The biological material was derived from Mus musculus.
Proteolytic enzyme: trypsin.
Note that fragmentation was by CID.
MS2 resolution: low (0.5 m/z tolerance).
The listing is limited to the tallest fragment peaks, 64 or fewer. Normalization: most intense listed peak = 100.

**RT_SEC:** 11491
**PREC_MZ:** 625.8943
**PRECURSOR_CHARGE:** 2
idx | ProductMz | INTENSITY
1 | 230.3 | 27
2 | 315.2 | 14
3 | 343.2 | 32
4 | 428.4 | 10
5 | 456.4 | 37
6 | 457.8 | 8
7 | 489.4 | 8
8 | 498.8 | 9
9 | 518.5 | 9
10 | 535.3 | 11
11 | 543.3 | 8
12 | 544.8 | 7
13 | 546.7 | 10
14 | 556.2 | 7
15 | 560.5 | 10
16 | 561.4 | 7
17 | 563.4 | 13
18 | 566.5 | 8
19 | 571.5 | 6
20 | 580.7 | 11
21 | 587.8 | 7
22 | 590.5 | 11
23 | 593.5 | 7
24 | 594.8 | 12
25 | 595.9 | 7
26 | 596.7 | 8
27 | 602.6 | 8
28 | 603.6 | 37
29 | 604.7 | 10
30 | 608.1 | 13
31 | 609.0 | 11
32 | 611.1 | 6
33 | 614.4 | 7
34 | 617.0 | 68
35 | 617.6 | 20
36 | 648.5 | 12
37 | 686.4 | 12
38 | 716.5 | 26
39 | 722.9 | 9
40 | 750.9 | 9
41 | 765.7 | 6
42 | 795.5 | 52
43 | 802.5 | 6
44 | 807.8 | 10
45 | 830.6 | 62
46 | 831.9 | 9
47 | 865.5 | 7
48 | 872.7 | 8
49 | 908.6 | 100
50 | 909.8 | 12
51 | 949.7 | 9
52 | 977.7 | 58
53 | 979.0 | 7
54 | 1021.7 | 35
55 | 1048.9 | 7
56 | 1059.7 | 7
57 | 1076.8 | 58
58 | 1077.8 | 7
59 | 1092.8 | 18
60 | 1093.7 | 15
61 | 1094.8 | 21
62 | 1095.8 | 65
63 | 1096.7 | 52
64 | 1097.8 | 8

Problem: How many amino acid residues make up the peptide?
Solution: It contains 8 residues.

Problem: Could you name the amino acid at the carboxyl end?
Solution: Arginine [R].

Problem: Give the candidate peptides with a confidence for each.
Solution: (+229.16)-LIFLNFVR
ID confidence: confident
Other possibilities: -

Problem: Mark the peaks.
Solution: 535.3 (y4), 648.5 (y5), 795.5 (y6), 908.6 (y7), 343.2 (b1), 456.4 (b2), 603.6 (b3), 716.5 (b4), 830.6 (b5), 977.7 (b6), 1076.8 (b7), 1059.7 (b7-NH3), 428.4 (a2), 949.7 (a6), 617.0 (precursor-H2O++), 604.7 (b3 13C), 909.8 (y7 13C), 1077.8 (b7 13C)

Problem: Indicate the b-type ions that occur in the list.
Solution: b1, b2, b3, b4, b5, b6 and b7.